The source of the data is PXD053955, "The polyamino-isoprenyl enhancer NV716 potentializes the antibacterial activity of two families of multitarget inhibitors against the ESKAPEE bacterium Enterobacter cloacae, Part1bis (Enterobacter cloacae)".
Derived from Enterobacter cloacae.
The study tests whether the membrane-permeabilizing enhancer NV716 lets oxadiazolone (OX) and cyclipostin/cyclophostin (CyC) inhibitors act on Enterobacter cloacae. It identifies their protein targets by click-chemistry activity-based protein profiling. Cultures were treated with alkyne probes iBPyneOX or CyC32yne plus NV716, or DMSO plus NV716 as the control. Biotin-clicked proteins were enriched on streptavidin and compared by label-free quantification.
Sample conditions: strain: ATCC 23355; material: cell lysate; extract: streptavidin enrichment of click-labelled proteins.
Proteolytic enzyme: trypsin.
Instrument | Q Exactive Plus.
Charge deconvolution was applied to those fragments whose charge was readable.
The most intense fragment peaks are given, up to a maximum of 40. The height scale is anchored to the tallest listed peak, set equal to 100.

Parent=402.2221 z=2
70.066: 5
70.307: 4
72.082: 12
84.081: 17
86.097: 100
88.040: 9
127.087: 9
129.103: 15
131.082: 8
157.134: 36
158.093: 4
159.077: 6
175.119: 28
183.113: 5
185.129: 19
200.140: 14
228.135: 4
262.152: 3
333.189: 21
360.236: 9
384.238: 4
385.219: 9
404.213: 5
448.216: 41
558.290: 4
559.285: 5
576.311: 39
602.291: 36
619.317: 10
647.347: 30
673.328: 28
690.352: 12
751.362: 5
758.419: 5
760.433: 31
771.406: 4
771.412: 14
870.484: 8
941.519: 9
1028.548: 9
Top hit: LAK[+43.0058]DASR - 75%; else [+43.0058]-LAKDASR - 5%
Positional isomers that this scan does not fully resolve.
Precursor neutral mass: 802.430 Da
Peak labels for the first candidate:
mz,ion
86.097,imm. L/I
448.216,y4+
157.134,a2+
602.291,y5-NH3+
673.328,y6-NH3+
175.119,y1+
333.189,y3+
185.129,b2+
690.352,y6+
619.317,y5+
88.040,imm. D
131.082,internal AS-CO
159.077,internal AS
158.093,y1-NH3+
262.152,y2+